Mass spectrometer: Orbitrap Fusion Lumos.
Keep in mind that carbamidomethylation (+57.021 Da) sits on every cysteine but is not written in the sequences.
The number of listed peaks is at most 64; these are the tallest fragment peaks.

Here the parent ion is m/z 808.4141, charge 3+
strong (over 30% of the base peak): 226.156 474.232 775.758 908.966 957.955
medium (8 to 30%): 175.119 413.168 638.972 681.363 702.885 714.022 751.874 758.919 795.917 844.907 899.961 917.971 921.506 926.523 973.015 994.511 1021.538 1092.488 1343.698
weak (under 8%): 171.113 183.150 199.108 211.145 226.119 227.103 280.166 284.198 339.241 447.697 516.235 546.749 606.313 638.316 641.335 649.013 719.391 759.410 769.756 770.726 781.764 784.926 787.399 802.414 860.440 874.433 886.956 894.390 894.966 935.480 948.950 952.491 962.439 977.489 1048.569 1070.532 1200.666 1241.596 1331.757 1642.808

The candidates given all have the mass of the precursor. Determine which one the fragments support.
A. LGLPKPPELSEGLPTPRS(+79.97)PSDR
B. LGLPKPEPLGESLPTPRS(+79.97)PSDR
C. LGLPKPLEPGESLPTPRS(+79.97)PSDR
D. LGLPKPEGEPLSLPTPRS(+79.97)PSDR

Candidate D: LGLPKPEGEPLSLPTPRS(+79.97)PSDR. Matching the b and y ions to the spectrum gives 11 for A, 12 for B, 11 for C and 14 for D.

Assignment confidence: 0.98
Annotated peaks: 171.113 is b2 | 175.119 is y1 | 183.150 is internal LP-CO | 199.108 is internal PT | 211.145 is internal LP | 226.156 is internal PK | 227.103 is internal PE | 284.198 is b3 | 339.241 is internal LPK | 413.168 is internal PEGE | 447.697 is y7^2 | 474.232 is y4 | 546.749 is y9^2 | 638.316 is internal PKPEGE | 702.885 is y13-H3PO4^2 | 714.022 is y19^3 | 751.874 is y13^2 | 770.726 is y21^3 | 775.758 is parent-H3PO4^3 | 795.917 is y15-H3PO4^2 | 802.414 is parent-H2O^3 | 844.907 is y15^2 | 860.440 is y16-H3PO4^2 | 894.390 is y7 | 908.966 is y17-H3PO4^2 | 921.506 is b9 | 926.523 is b18-H3PO4^2 | 948.950 is y17-H2O^2 | 957.955 is y17^2 | 973.015 is y18-H3PO4^2 | 994.511 is y9-H3PO4 | 1021.538 is y19-H3PO4^2 | 1070.532 is y19^2 | 1092.488 is y9 | 1200.666 is b12-H2O | 1331.757 is b13